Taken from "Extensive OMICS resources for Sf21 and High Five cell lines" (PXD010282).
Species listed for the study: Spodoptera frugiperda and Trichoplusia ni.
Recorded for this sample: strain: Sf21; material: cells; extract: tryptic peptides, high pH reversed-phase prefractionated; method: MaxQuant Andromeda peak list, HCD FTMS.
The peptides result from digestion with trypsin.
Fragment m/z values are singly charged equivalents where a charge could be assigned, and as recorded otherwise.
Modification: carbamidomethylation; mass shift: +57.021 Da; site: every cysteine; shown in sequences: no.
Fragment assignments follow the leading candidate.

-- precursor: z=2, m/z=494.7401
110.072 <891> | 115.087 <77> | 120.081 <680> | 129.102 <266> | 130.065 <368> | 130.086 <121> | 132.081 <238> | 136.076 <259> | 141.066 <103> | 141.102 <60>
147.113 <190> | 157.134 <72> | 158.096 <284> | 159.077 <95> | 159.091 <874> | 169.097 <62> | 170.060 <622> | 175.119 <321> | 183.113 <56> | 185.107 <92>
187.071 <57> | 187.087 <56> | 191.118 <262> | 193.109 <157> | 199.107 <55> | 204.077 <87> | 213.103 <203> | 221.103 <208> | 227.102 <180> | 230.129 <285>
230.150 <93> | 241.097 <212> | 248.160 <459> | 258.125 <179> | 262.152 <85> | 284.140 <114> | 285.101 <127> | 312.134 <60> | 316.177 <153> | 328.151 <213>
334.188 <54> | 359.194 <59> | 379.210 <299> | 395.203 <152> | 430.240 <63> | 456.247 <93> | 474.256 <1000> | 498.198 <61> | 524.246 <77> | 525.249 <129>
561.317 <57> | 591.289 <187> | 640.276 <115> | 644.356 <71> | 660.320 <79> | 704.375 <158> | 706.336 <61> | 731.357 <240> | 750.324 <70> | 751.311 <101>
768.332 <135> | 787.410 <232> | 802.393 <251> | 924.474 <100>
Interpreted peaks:
y1 147.113
y2 248.160
y4 474.256
y6 660.320
y7 731.357
y8 802.393
b2 258.125
y1-H2O 129.102
y1-NH3 130.086
y2-H2O 230.150
y3-H2O 359.194
y4-H2O 456.247
a2 230.129
int PET 328.151
imm W 159.091
Rank 1: WAAADPETK (0.99)
Modifications: none
Molecular formula: C44H65N11O15
Error: -0.5 ppm
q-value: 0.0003
Measured neutral mass: 987.466 Da
Stretches of unproven order: A4-D5, P6-E7